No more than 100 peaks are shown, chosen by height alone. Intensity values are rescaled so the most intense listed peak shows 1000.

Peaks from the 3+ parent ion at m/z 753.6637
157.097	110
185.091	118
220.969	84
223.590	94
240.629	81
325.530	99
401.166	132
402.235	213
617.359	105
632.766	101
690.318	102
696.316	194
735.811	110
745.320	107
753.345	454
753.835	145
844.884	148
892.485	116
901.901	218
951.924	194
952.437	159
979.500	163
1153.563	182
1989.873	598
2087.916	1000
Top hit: GDPSTDSSTEESSSSSTSKGPTK, probable, 90%
PTMs: none
Chemical formula: C87H143N25O45
Share of listed intensity explained: 38%
Backbone bonds with an ion: 8 of 22
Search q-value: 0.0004
Observed mass: 2257.969 Da
Peak identities: y20 at 1989.873, y4 at 402.235, y21(3+) at 696.316, y19(2+) at 951.924, y12 at 1153.563, y10 at 979.500, internal DPST at 401.166, y9 at 892.485, y6 at 617.359

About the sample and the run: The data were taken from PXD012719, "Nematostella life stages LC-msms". The sample originates from Nematostella vectensis. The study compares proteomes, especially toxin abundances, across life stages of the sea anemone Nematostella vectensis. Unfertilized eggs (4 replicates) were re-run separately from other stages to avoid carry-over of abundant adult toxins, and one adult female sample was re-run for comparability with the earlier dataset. The peptides result from digestion with trypsin. The instrument used was Q Exactive. The peak lists were processed by MaxQuant, which moves fragments of known charge to their 1+ m/z.